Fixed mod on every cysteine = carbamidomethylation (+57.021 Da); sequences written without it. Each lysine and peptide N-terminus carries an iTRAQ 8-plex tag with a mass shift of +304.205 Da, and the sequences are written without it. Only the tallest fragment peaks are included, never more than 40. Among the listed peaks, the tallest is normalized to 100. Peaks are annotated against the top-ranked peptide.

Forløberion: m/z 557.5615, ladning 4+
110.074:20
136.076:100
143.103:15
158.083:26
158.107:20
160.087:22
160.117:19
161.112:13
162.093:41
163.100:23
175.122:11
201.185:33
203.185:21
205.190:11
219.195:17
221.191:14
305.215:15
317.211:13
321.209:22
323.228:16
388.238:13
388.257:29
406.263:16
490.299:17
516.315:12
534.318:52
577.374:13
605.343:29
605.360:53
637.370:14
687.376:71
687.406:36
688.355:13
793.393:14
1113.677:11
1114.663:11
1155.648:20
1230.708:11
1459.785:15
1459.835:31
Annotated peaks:
y1 +R 175.122
y7 687.376
y11 1459.835
b1 +T 406.263
b2 +Q 534.318
b3 +A 605.360
y9-NH3 1230.708
b2-H2O 516.315
a3 577.374
imm. Y 136.076
whole tag 305.215
Best candidate: TQAYPDQKPGTSGLR
Match probability: 90%
Cleavages seen: 6 of 14; From protein: Phosphoglucomutase-1 (PGM1, A0ABI7YCI6); Neutral mass: 2226.217 Da

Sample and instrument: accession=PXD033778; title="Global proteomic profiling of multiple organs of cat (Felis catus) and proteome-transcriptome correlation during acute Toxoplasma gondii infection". Organism(s): Felis catus. Sample details: time: 7 days post-infection. The protein sample was treated with trypsin for digestion. Acquired on TripleTOF 5600.